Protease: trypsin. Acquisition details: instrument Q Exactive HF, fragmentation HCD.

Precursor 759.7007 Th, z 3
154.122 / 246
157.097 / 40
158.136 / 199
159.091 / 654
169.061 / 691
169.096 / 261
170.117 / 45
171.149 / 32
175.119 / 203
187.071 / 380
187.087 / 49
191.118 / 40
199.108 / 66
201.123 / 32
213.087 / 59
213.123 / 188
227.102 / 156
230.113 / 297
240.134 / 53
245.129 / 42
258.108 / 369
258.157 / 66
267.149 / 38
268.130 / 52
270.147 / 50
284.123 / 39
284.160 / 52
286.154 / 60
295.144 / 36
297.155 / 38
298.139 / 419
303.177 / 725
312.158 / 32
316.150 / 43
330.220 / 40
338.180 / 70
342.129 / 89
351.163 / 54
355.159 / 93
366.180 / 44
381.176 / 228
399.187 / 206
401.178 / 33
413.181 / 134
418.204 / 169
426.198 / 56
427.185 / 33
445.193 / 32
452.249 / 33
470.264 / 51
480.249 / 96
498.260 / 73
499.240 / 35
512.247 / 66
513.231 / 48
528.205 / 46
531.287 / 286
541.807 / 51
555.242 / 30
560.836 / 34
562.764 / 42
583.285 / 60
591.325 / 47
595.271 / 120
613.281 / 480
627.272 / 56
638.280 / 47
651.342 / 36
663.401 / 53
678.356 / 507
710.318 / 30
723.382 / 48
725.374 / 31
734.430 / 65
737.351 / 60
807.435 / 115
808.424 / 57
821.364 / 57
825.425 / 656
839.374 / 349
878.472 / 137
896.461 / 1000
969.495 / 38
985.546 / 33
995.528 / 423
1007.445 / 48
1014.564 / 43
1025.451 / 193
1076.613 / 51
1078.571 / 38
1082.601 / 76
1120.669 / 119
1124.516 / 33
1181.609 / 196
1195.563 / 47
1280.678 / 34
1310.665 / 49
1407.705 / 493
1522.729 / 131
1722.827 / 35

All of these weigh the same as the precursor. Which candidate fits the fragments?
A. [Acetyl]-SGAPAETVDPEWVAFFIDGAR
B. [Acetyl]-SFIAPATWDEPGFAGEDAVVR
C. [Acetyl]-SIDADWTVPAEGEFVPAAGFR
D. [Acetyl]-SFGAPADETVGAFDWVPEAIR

A

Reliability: very strong
Peak labels:
ion	m/z
imm W	159.09
b2-18	169.06
int AP	169.10
y1	175.12
b2	187.07
int PE-28	199.11
int TV	201.12
int DP	213.09
int PE	227.10
a3	230.11
int APA	240.13
b3	258.11
int FF-28	267.15
y3-17	286.15
int FF	295.14
int GAPA	297.16
int PAE	298.14
y3	303.18
int VDP	312.16
int TVD	316.15
int DPE	342.13
b4	355.16
int AFF	366.18
int PAET	399.19
y4-17	401.18
int PEW	413.18
y4	418.20
b5	426.20
int ETVD	445.19
int PEWV	512.25
int DPEW	528.21
y5	531.29
b6	555.24
int PEWVA	583.29
int PAETVD	613.28
b7-18	638.28
y6	678.36
b8-18	737.35
y7	825.43
y8	896.46
y9	995.53
y10	1181.61
y12	1407.71
y13	1522.73